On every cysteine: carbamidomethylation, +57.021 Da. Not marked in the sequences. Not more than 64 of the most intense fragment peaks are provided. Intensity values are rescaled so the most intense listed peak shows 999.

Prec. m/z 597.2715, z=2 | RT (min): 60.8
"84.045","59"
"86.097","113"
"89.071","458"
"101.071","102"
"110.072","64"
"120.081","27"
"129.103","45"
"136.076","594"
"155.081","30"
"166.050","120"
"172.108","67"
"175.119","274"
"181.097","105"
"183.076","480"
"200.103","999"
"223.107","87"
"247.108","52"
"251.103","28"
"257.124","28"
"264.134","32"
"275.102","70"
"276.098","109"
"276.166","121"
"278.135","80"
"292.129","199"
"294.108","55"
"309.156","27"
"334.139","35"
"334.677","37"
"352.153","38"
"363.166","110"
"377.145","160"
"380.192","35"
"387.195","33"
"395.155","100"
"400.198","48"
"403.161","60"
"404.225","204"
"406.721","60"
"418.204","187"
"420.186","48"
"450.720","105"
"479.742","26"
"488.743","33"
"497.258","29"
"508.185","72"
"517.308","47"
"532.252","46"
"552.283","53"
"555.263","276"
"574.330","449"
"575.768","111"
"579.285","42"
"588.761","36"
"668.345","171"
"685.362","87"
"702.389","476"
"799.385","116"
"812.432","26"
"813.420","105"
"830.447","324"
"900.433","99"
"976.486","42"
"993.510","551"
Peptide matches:
- [Carbamyl]-SYTMLHGADR - 85%
- none of these - 15%
Modifications: carbamylation on the N-terminus | Molecular formula: C49H76N16O17S | Monoisotopic mass: 1192.5295 Da | Bond coverage: 7 of 9 | Order not shown by the fragments: G7-D9
Ion assignments: 136.076 (Y immonium) | 555.263 (y5) | 175.119 (y1) | 418.204 (y4) | 668.345 (y6) | 377.145 (b3-H2O) | 799.385 (y7) | 86.097 (L/I immonium) | 276.098 (b2-H2O) | 450.720 (y8²⁺) | 395.155 (b3) | 900.433 (y8) | 278.135 (y5²⁺) | 508.185 (b4-H2O) | 110.072 (H immonium) | 294.108 (b2) | 400.198 (y7²⁺) | 532.252 (y9²⁺) | 334.677 (y6²⁺) | 588.761 (parent-NH3²⁺)

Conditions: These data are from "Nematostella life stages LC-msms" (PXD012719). Sample origin: Nematostella vectensis. Protein digestion was performed with trypsin. Which instrument and fragmentation? Q Exactive and HCD.